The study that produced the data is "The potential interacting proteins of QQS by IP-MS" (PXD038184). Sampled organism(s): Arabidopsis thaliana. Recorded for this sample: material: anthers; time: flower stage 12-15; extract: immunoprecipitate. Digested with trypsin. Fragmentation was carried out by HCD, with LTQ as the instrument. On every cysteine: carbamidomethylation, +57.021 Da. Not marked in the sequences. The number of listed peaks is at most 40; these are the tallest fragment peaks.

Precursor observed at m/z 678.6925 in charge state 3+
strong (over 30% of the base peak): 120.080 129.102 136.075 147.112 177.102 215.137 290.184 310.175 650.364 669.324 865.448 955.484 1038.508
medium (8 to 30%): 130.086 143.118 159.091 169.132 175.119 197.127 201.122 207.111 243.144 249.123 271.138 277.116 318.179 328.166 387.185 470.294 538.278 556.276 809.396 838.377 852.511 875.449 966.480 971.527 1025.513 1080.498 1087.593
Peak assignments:
147.112 y1 +K
310.175 y2 +Y
538.278 y4 +LD
669.324 y5 +M
865.448 y7 +PV
966.480 y8 +T
470.294 b4
955.484 b9
129.102 y1-H2O
130.086 y1-NH3
328.166 int. PVM
556.276 int. PVMLD
136.075 Y immonium
Best hit: KDLIGNAQDITPVMLDYK - very likely, 90%
Mods: none
Theoretical neutral mass: 2033.0503 Da
Share of listed intensity explained: 38%
Bonds covered: 8 of 17
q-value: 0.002
Order not shown by the fragments: K1-I4, G5-D9, P12-V13, L15-D16